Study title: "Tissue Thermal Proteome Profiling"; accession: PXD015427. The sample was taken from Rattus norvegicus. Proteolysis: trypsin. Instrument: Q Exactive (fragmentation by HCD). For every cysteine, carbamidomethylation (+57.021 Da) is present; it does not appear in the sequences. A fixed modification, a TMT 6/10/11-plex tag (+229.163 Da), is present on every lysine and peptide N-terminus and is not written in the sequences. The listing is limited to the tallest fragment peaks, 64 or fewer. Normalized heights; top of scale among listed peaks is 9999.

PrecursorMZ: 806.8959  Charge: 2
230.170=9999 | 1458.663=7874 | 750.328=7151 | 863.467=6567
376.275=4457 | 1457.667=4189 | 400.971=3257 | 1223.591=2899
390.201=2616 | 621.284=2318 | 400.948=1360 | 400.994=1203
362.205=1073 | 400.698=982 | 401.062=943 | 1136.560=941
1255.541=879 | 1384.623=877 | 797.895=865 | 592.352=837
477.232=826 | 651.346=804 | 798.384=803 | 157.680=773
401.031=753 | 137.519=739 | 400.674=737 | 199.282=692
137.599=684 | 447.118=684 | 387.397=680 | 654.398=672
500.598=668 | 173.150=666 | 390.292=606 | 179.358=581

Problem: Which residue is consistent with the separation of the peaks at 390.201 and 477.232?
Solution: Spacing 87.031 -> serine (S), residue mass 87.032.

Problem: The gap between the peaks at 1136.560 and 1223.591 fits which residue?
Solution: The residue mass of serine (S) is 87.032, which matches the gap of 87.031.

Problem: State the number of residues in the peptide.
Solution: Length: 11 residues.

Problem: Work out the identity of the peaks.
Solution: 376.275: y1+; 592.352: y3+; 863.467: y6+; 1136.560: y9+; 1223.591: y10+; 390.201: b1+; 477.232: b2+; 621.284: b4+; 750.328: b5+; 362.205: a1+; 797.895: parent-H2O++; 798.384: parent-NH3++; 230.170: tag ion

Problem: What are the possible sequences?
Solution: CSGSEPSSSEK (99%)

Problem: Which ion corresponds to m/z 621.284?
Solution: Ion: b4+. m/z: 621.284. Corresponds to the first 4 residues (CSGS), charge 1+.

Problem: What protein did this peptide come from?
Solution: Microspherule protein 1 (Mcrs1, G3V9E0), residues 84 to 94.

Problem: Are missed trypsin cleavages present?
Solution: No missed sites.